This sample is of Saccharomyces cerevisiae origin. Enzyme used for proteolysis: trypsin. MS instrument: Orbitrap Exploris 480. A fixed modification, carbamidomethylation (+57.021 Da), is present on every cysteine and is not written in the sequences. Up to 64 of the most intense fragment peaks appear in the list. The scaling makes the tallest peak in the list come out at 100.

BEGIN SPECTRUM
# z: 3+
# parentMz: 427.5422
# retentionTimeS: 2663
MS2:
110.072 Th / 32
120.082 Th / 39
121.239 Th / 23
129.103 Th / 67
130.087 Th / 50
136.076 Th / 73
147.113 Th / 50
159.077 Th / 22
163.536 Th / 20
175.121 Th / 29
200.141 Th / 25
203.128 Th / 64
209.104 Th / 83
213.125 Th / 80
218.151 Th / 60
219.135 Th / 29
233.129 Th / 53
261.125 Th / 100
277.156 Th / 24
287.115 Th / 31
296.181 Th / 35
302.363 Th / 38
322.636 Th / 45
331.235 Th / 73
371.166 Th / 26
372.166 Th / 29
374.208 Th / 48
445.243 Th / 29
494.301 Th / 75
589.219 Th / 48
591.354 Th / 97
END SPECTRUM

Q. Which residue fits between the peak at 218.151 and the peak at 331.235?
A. Measured gap 113.084 versus residue mass 113.084: a match to leucine or isoleucine (L/I).

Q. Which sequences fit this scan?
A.
1) AHYCGTPYLAK (99%)

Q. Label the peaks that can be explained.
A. immonium H = 110.072, y1-H2O = 129.103, y1-NH3 = 130.087, immonium Y = 136.076, y1 = 147.113, int(GT) = 159.077, y2-H2O = 200.141, b2 = 209.104, y2 = 218.151, int(PY-CO) = 233.129, int(PY) = 261.125, int(YL) = 277.156, y5²⁺ = 296.181, y3 = 331.235, b3 = 372.166, int(PYL) = 374.208, int(PYLA) = 445.243, y4 = 494.301, b5 = 589.219, y5 = 591.354

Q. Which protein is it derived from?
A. Vacuolar protein sorting-associated protein 1 (VPS1, P21576), residues 311 to 321.

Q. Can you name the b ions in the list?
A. b2, b3 and b5.

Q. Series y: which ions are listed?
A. y1, y2, y3, y4 and y5.